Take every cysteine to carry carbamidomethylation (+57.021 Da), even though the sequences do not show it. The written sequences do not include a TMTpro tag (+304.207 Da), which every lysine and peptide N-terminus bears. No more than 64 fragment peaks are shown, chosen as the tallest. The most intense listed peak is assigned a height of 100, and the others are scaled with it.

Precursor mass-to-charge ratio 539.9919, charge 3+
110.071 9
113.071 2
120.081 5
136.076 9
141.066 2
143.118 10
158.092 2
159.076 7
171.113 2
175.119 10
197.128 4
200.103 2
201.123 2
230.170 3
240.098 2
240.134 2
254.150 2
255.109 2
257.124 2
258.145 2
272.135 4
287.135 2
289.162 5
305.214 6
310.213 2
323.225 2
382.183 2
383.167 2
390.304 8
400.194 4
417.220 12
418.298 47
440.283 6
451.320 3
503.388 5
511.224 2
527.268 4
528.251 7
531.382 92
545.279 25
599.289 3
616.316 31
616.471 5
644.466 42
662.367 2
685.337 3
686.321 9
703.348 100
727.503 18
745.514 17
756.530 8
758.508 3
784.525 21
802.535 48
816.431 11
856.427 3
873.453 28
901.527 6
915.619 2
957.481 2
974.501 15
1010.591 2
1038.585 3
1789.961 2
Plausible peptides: {"LLLTGISAQQNR": 0.99}
PTMs: only the fixed ones; Monoisotopic mass: 1616.9534 Da; Share of listed intensity explained: 88%; Backbone bonds with an ion: 11 of 11; Source protein: Clathrin heavy chain 1 (Cltc, P11442); Protein positions: 165-176; Species: Rattus norvegicus; Cleavage: one end was not made by the enzyme; Stretches of unproven order: none
Peak identities: internal TG-18 141.066 | internal GI-28 143.118 | y_1-17 158.092 | internal TG 159.076 | internal GI 171.113 | y_1 175.119 | internal AQ 200.103 | internal IS 201.123 | internal GIS-18 240.134 | internal QQ 257.124 | internal GIS 258.145 | y_2-17 272.135 | internal SAQ 287.135 | y_2 289.162 | tag ion 305.214 | a_1 390.304 | y_3-17 400.194 | y_3 417.220 | b_1 418.298 | a_2 503.388 | y_4-18 527.268 | y_4-17 528.251 | b_2 531.382 | y_4 545.279 | y_5-17 599.289 | y_5 616.316 | a_3 616.471 | b_3 644.466 | y_6-18 685.337 | y_6-17 686.321 | y_6 703.348 | b_4-18 727.503 | b_4 745.514 | b_5-18 784.525 | b_5 802.535 | y_7 816.431 | y_8-17 856.427 | y_8 873.453 | b_6 915.619 | y_9-17 957.481 | y_9 974.501

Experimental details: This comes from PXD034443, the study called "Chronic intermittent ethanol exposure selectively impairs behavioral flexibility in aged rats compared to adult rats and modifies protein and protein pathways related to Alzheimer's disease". The specimen is from Rattus norvegicus. The sample: material: hippocampus; time: young adult (8 weeks old at start); tmt mix: ethanol gavage and water gavage rats; fraction: 23. Digestion: trypsin. The instrument was Q Exactive HF.